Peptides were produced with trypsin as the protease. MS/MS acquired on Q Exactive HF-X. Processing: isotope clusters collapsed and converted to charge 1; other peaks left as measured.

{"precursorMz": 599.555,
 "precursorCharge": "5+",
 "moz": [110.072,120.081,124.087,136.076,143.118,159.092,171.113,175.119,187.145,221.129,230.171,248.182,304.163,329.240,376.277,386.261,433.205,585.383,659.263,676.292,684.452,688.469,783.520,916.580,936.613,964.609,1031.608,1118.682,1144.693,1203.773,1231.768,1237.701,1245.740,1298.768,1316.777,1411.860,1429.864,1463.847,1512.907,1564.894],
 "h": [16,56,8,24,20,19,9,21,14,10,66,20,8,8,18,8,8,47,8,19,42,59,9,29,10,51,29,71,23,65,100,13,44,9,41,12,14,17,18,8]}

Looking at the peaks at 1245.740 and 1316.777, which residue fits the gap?
The spacing of 71.037 matches alanine (A), whose residue mass is 71.037.

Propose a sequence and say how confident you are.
{"[+229.1629]-VFMK[+229.1629]PGLPTTFATLDIDGVRK[+229.1629]": 0.99}

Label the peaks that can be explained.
{"120.081": "Imm-F", "143.118": "internal GL-CO", "171.113": "internal GL", "230.171": "whole tag", "329.240": "b1", "376.277": "y1", "688.469": "y4", "916.580": "y6", "936.613": "a4", "964.609": "b4", "1031.608": "y7", "1118.682": "b6", "1144.693": "y8", "1203.773": "a7", "1231.768": "b7", "1245.740": "y9", "1298.768": "y10-H2O", "1316.777": "y10", "1411.860": "b9-H2O", "1429.864": "b9", "1463.847": "y11", "1512.907": "b10-H2O", "1564.894": "y12"}